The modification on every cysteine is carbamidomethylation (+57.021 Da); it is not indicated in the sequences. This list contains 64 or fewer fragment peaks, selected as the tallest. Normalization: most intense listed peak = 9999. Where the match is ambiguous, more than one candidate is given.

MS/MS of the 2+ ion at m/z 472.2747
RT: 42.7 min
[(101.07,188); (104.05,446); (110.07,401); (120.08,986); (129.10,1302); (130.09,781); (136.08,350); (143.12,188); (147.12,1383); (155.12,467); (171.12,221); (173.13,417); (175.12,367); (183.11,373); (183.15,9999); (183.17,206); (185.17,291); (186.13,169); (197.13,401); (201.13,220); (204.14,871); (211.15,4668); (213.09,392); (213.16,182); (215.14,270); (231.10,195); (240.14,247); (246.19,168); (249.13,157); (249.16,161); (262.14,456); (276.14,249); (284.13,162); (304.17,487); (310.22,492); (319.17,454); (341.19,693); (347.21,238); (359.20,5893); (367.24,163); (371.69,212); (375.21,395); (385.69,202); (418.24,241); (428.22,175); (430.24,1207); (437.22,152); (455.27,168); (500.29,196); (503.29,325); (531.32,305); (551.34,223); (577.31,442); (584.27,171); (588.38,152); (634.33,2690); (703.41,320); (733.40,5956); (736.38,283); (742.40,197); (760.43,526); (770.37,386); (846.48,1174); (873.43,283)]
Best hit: PIVGFAPDK
Confidence in the match: 0.99
Other candidates: none
Mods: none | Calculated monoisotopic mass: 942.5175 Da | Explained intensity: 78% | Bonds covered: 8 of 8 | Cleavage: one end was not made by the enzyme | Stretches of unproven order: none
Peak annotations:
imm F	120.08
y1-H2O	129.10
y1-NH3	130.09
y1	147.12
a2	183.15
int. IV-CO	185.17
b2	211.15
int. PD	213.09
int. IV	213.16
y2	262.14
int. GFA	276.14
int. APD	284.13
int. VGF	304.17
b3	310.22
y3-H2O	341.19
y3	359.20
b4	367.24
int. VGFA	375.21
y4	430.24
y5	577.31
y6	634.33
y7	733.40
y8	846.48

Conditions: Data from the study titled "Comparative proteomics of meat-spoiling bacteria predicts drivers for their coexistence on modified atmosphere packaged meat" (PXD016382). Recorded for this sample: material: bacterial cells; medium: meat simulation medium; time: exponential growth phase. For digestion, trypsin was used. How were the spectra acquired? On Q Exactive HF-X, using HCD.